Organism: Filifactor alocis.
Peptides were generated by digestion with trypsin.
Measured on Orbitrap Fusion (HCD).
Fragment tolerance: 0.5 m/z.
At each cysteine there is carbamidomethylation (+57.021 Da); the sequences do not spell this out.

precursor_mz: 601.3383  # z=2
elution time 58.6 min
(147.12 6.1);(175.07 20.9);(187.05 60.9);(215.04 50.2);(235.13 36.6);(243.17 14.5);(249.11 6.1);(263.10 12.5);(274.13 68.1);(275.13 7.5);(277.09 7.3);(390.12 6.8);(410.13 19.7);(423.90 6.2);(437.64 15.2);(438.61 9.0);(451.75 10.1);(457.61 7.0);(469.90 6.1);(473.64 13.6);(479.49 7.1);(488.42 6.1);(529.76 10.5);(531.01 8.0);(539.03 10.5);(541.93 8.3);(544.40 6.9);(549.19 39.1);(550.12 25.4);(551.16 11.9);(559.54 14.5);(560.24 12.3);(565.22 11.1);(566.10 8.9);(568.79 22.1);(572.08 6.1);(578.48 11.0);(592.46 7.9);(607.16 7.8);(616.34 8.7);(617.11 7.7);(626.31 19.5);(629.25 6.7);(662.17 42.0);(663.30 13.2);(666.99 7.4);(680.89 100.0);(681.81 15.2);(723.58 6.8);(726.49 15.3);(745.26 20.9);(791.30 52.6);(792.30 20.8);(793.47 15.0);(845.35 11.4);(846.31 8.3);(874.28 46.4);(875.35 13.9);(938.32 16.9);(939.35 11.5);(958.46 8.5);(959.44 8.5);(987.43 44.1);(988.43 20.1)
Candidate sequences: {"TLLEEQEIVK": 0.99}
PTMs: none
Elemental formula: C53H92N12O19
Monoisotopic mass: 1200.6602 Da
Precursor error: +1.6 ppm
Bond coverage: 6 of 9
Observed mass: 1200.662 Da
Order taken from the database: T1-L2, E7-V9
Annotated peaks: y1 (147.12); a2 (187.05); b2 (215.04); y7++ (437.64); y4 (488.42); precursor-H2O++ (592.46); y5 (616.34); y6 (745.26); y7 (874.28); y7 isotope (875.35); b8-H2O (938.32); y8 (987.43); y8 isotope (988.43)